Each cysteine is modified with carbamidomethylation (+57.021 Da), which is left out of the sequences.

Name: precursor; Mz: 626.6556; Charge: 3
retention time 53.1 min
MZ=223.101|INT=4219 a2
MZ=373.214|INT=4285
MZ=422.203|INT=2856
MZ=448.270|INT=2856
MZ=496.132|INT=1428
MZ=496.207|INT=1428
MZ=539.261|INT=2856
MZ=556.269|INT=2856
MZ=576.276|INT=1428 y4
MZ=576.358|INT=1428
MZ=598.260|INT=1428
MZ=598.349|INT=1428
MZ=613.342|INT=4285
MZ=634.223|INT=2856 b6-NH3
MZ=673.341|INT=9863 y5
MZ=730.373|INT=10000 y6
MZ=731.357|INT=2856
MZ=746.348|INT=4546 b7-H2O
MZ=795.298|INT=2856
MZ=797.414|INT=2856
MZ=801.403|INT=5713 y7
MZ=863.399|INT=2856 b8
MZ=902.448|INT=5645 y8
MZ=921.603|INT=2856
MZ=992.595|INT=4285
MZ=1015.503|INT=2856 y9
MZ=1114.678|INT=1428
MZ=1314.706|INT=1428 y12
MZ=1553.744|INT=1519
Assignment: SYQANSLVITAGPWTNR, fairly confident
Modifications: none
Share of listed intensity explained: 53%
Bond coverage: 7 of 16
Residues whose order the peaks leave open: S1-N5, S6-V8, W14-R17

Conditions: Proteins were proteolysed with trypsin.